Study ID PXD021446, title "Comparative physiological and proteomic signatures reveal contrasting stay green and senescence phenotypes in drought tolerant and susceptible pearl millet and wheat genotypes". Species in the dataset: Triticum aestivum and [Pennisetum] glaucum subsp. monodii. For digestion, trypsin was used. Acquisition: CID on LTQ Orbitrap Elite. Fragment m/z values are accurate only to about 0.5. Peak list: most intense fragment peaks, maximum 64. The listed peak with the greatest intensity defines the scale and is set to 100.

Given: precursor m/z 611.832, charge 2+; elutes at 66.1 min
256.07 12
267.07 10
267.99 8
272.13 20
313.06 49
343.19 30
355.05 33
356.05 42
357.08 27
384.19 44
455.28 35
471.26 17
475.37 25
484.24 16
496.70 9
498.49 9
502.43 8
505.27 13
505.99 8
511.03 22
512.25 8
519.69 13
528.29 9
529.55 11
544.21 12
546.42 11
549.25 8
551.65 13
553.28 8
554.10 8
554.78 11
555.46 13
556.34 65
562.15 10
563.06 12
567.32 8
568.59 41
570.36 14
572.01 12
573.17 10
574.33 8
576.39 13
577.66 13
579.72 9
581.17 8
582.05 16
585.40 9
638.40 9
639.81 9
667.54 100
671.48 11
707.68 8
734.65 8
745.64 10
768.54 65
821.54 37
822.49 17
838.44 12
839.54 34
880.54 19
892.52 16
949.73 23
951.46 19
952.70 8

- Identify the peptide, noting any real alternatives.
  [Acetyl]-AAAGAATPVGAAPR
Confidence: very high, 99%
Close rivals: none

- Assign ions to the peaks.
  272.13 = y2+, 343.19 = y3+, 471.26 = y5+, 570.36 = y6+, 667.54 = y7+, 768.54 = y8+, 839.54 = y9+, 484.24 = y11++, 555.46 = y13++, 256.07 = b3+, 313.06 = b4+, 384.19 = b5+, 455.28 = b6+, 556.34 = b7+, 880.54 = b11+, 951.46 = b12+, 553.28 = y6-NH3+, 892.52 = y10-H2O+

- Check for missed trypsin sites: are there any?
  None were missed.

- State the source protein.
  histone deacetylase (CAMPLR22A2D_LOCUS1673, A0A7H4LEN1, Triticum aestivum), residues 2 to 15 (other genes whose proteins hold it: 2).